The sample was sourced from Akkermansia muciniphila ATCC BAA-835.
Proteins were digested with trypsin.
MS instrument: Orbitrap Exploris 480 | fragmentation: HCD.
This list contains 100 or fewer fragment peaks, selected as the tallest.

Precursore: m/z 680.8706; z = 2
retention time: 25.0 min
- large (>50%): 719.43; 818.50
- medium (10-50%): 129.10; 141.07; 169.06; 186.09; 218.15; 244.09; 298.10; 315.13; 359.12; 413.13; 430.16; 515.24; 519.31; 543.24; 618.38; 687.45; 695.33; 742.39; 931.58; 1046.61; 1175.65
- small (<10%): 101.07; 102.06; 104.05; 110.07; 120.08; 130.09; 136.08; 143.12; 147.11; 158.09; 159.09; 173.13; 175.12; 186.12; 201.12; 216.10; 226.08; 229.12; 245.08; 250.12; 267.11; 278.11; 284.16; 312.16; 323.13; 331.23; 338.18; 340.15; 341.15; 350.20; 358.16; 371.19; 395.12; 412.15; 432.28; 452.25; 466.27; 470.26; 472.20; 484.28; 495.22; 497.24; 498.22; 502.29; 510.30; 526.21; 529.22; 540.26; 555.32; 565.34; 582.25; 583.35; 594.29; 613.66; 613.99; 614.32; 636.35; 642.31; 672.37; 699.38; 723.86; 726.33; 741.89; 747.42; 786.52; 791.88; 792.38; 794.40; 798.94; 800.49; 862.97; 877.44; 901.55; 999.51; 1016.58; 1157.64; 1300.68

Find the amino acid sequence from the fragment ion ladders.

Precursor neutral mass is 1359.727 Da (m/z 680.8706, charge state 2+).

Stepping through the y ions from the C-terminus, beginning from water plus a proton (19.018):
y1 147.11: +128.09 = K
y2 218.15: +71.04 = A
y3 331.23: +113.08 = L/I
y4 432.28: +101.05 = T
y5 519.31: +87.03 = S
y6 618.38: +99.07 = V
y7 719.43: +101.05 = T
y8 818.50: +99.07 = V
y9 931.58: +113.08 = L/I
y10 1046.61: +115.03 = D
y11 1175.65: +129.04 = E
What is left from the last y ion to MH+: 185.08 = a gap consistent with A + N, or G + Q

b fragments, read from the N-terminus, starting with one proton (1.007):
b2 186.09: +185.08 = a gap consistent with A + N, or G + Q
b3 315.13: +129.04 = E
b4 430.16: +115.03 = D
b5 543.24: +113.08 = L/I
b6 642.31: +99.07 = V

From these steps alone: <185.08>EDLVTVSTLAK. I and L are not distinguished.

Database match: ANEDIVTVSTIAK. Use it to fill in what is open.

185.08: AN, 185.080 by calculation
Calculated mass 1359.725 Da; observed 1359.727 Da.

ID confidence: very high, 99%
Fragment assignments: 102.06 (imm. E), 129.10 (y1-18), 130.09 (y1-17), 147.11 (y1), 158.09 (a2), 169.06 (b2-17), 186.09 (b2), 201.12 (y2-17), 216.10 (int. NE-28), 218.15 (y2), 226.08 (int. NE-18), 229.12 (int. DI), 244.09 (int. NE), 245.08 (int. ED), 298.10 (b3-17), 315.13 (b3), 331.23 (y3), 340.15 (int. EDI-18), 358.16 (int. EDI), 359.12 (int. NED), 412.15 (b4-18), 413.13 (b4-17), 430.16 (b4), 432.28 (y4), 472.20 (int. NEDI), 502.29 (y5-17), 515.24 (a5), 519.31 (y5), 526.21 (b5-17), 543.24 (b5), 614.32 (a6), 618.38 (y6), 636.35 (y12-18^2), 642.31 (b6), 719.43 (y7), 726.33 (b7-17), 800.49 (y8-18), 818.50 (y8), 931.58 (y9), 1046.61 (y10), 1157.64 (y11-18), 1175.65 (y11)